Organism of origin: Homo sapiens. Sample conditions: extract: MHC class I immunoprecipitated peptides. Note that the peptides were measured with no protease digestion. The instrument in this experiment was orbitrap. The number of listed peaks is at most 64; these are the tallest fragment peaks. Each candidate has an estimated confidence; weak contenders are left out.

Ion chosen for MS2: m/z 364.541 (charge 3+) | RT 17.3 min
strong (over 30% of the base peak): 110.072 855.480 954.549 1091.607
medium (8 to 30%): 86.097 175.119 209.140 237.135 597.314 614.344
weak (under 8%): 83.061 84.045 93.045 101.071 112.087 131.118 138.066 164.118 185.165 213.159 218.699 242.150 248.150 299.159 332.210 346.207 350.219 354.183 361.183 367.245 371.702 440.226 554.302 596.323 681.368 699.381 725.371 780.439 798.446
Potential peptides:
#1 HVIQPRADR, 99%
Modifications: none | Matched intensity: 92% | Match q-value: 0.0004 | Protein's organism: Homo sapiens | Neutral mass: 1090.601 Da | Residues the ladder does not order: P5-R6, A7-D8
Annotation: 84.045 is immonium Q-NH3; 86.097 is immonium L/I; 101.071 is immonium Q; 110.072 is immonium H; 112.087 is immonium R-NH3; 175.119 is y1; 185.165 is internal-VI-CO; 209.140 is a2; 213.159 is internal-VI; 237.135 is b2; 242.150 is internal-IQ; 299.159 is y5-NH3 2+; 332.210 is b3-H2O; 350.219 is b3; 361.183 is y3; 371.702 is y6 2+; 440.226 is internal-PRAD; 596.323 is y5-H2O; 597.314 is y5-NH3; 614.344 is y5; 725.371 is y6-NH3; 855.480 is y7; 954.549 is y8; 1091.607 is precursor